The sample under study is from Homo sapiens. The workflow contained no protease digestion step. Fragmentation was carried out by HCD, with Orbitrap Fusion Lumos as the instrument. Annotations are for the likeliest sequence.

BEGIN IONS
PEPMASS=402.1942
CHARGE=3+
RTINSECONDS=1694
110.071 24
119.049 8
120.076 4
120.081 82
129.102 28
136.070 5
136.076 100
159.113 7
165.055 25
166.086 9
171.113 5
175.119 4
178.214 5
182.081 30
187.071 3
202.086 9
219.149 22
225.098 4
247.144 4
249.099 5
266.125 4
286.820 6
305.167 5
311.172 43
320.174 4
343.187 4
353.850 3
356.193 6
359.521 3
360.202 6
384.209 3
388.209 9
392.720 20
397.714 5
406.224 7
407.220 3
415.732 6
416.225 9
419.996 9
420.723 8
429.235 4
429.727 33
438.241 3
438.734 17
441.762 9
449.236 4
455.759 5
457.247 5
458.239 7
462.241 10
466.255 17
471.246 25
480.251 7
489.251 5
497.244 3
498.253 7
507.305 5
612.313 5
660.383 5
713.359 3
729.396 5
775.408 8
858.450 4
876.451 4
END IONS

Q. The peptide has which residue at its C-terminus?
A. Tyrosine, Y.

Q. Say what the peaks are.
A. 182.08 -> y1 +Y | 247.14 -> b2 +FV | 660.38 -> b5 +RKE | 775.41 -> b6 +D | 388.21 -> b6 2+ | 858.45 -> b7-CH4SO | 219.15 -> a2 | 120.08 -> Imm-F | 136.08 -> Imm-Y

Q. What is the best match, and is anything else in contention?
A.
- FVRKEDM(ox)TY	0.90

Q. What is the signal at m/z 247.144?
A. Ion: b2. m/z: 247.144. Corresponds to the first 2 residues (FV), charge 1+.

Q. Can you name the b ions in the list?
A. b2, b5 and b6.

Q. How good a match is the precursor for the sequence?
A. Calculated m/z: 402.1937; error: +1.1 ppm.